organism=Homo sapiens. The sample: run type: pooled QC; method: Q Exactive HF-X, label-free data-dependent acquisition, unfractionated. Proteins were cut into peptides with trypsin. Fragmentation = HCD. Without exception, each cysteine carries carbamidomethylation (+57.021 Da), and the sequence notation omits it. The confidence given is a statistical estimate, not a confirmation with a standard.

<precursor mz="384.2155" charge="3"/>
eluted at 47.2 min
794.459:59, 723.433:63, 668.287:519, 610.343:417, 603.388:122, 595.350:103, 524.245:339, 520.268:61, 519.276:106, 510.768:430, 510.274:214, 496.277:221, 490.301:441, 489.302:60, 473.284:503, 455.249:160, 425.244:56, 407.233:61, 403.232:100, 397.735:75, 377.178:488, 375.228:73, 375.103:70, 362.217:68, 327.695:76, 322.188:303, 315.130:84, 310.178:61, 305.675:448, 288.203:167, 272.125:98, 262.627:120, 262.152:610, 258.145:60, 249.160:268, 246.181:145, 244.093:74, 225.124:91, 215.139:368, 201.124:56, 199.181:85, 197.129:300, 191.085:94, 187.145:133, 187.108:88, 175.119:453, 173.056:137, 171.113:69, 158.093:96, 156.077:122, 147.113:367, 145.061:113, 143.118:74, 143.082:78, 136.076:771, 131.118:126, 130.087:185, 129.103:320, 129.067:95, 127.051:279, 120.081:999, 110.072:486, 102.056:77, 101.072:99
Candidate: IQDALHGQLR
ID confidence: confident
Close rivals: none
PTMs: none
Elemental formula: C49H83N17O15
Calculated mass: 1149.6255 Da
Error: -0.7 ppm
Explained intensity: 32%
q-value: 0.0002
Specificity: one end was not made by the enzyme
Fragment assignments: 101.072 = Q immonium, 110.072 = H immonium, 158.093 = y1-NH3+, 175.119 = y1+, 225.124 = b2-NH3+, 288.203 = y2+, 305.675 = y5++, 315.130 = int(QDA), 322.188 = int(ALH), 362.217 = y6++, 397.735 = y7++, 455.249 = y8++, 473.284 = y4+, 510.274 = y9-H2O++, 510.768 = y9-NH3++, 519.276 = y9++, 610.343 = y5+, 723.433 = y6+, 794.459 = y7+